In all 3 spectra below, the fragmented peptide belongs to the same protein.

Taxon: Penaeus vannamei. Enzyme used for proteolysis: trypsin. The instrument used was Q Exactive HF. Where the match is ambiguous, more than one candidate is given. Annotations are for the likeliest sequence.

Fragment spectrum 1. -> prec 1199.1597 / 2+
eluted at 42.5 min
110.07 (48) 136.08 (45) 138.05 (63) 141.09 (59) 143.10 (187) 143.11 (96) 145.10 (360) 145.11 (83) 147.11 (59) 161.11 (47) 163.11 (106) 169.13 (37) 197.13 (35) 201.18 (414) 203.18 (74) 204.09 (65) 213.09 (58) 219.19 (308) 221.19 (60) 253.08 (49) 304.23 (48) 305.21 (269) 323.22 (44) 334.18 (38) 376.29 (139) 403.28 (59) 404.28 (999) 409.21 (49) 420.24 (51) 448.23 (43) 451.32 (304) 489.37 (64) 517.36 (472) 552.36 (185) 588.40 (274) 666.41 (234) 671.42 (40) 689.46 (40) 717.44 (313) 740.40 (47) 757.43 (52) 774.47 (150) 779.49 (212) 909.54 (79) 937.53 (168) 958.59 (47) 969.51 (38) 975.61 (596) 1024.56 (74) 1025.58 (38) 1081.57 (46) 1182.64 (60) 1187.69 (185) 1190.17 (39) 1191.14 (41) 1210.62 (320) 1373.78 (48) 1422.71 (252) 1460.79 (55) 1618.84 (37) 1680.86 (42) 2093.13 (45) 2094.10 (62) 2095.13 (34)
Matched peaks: 451.32 y1 +K[+304.2054] | 552.36 y2 +T | 666.41 y3 +N | 779.49 y4 +L | 975.61 y6 +PV | 1187.69 y8 +PD | 1460.79 y11 +SGE | 1680.86 y13 +GY | 404.28 b1 +[+304.2054]-V | 517.36 b2 +L | 588.40 b3 +A | 717.44 b4 +E | 774.47 b5 +G | 937.53 b6 +Y | 1024.56 b7 +S | 1081.57 b8 +G | 1210.62 b9 +E | 1422.71 b11 +PD | 1618.84 b13 +PV | 958.59 y6-NH3 | 376.29 a1 | 489.37 a2 | 909.54 a6 | 1182.64 a9 | 1190.17 p-H2O 2+ | 169.13 PV-CO internal | 197.13 PV internal | 213.09 PD internal | 409.21 PDPV internal | 136.08 immonium Y | 305.21 cleaved tag
Proposed peptide: [+304.2054]-VLAEGYSGEPDPVLNTK[+304.2054]
Reliability: near certain

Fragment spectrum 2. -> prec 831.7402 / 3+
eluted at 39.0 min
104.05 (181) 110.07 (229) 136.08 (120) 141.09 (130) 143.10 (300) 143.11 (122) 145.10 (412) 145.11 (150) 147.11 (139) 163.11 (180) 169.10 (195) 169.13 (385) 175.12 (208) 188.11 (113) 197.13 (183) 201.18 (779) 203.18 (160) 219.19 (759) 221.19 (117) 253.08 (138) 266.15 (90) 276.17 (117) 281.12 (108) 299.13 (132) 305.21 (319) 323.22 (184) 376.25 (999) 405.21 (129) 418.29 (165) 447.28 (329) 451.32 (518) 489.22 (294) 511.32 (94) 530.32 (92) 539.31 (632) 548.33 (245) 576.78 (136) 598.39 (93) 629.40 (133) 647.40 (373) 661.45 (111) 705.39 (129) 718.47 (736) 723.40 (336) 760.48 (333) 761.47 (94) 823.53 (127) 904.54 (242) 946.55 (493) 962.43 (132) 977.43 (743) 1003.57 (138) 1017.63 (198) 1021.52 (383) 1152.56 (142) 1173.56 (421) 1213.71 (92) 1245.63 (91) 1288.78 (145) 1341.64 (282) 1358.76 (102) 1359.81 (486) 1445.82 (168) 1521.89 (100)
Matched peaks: 175.12 y1 +R | 276.17 y2 +T | 405.21 y3 +E | 977.43 y8 | 489.22 y8 2+ | 1173.56 y10 +PV | 1341.64 y12 +PA | 376.25 b1 +[+304.2054]-A | 539.31 b2 +Y | 723.40 b4 +PS | 1021.52 b7 +PSN | 1152.56 b8 +M | 705.39 b4-H2O | 511.32 a2 | 266.15 PAP internal | 281.12 PSN-H2O internal | 299.13 PSN internal | 104.05 immonium M | 136.08 immonium Y
Proposed peptide: [+304.2054]-AYPSPSNMPAPVPTQMDETR
Reliability: near certain

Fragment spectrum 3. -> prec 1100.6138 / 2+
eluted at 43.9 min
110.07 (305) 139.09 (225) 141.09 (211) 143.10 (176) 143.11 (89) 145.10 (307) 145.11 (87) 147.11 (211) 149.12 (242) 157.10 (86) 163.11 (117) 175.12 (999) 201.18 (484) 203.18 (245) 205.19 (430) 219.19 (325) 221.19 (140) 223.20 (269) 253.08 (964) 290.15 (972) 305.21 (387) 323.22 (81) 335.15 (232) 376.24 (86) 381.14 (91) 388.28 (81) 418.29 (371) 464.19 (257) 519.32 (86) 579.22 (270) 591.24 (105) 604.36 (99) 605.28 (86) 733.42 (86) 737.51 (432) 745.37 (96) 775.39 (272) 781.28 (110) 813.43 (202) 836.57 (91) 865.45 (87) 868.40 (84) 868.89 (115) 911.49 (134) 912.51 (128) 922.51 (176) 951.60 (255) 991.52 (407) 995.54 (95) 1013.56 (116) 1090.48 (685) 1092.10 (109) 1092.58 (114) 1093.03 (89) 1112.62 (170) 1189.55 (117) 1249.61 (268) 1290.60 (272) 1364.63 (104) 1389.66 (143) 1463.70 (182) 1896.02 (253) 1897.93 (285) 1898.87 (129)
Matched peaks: 175.12 y1 +R | 290.15 y2 +D | 605.28 y5 +SLD | 775.39 y7 +GL | 1249.61 y11 | 1364.63 y12 +D | 1463.70 y13 +V | 737.51 b1 +[+304.2054]-K[+304.2054] | 836.57 b2 +V | 951.60 b3 +D | 1013.56 b13 2+ | 733.42 b8-NH3 2+ | 1092.10 p-NH3 2+
Proposed peptide: [+304.2054]-K[+304.2054]VDLTMEGLSLDDR
Reliability: near certain

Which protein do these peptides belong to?
Tyrosine--tRNA ligase (C7M84_002630, A0A3R7MJV2).

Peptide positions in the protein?
AYPSPSNMPAPVPTQMDETR (432-451), KVDLTMEGLSLDDR (452-465), VLAEGYSGEPDPVLNTK (915-931).

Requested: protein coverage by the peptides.
5% of the sequence (51 out of 976 residues).